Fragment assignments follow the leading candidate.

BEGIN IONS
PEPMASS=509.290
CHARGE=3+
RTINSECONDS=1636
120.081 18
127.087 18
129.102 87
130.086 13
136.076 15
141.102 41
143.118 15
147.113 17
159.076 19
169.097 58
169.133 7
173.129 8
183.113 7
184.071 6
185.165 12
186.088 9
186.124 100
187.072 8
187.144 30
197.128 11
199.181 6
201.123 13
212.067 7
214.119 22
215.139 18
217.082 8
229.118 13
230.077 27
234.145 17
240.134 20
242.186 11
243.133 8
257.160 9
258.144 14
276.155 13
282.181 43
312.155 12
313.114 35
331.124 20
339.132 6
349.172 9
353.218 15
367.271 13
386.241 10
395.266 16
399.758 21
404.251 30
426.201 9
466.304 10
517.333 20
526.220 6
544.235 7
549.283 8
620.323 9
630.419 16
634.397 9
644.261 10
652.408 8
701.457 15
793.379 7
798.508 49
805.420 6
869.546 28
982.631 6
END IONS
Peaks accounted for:
* 147.113 = y1
* 276.155 = y2
* 404.251 = y3
* 517.333 = y4
* 630.419 = y5
* 701.457 = y6
* 798.508 = y7
* 399.758 = y7^2
* 869.546 = y8
* 982.631 = y9
* 214.119 = b2
* 544.235 = b5
* 129.102 = y1-H2O
* 130.086 = y1-NH3
* 258.144 = y2-H2O
* 386.241 = y3-H2O
* 186.124 = a2
* 240.134 = internal APA
* 282.181 = internal IAP
* 313.114 = internal NDT-H2O
* 331.124 = internal NDT
* 353.218 = internal IAPA
* 395.266 = internal PALI
Best candidate: NVNDTIAPALIKEK, probability 99%
Modified residues: none | Calculated mass: 1524.8512 Da | Intensity explained: 53% | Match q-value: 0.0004 | Protein: Enolase (ENO, Q9HDT3) | Protein positions: 68-81 | Peptide ends: one end was not made by the enzyme | Order not shown by the fragments: N1-V2, N3-T5

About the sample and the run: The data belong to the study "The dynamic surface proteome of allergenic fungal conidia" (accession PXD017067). Experimental condition: organism: Alternaria alternata; material: resting conidia. The protease used was trypsin. MS/MS acquired on Q Exactive.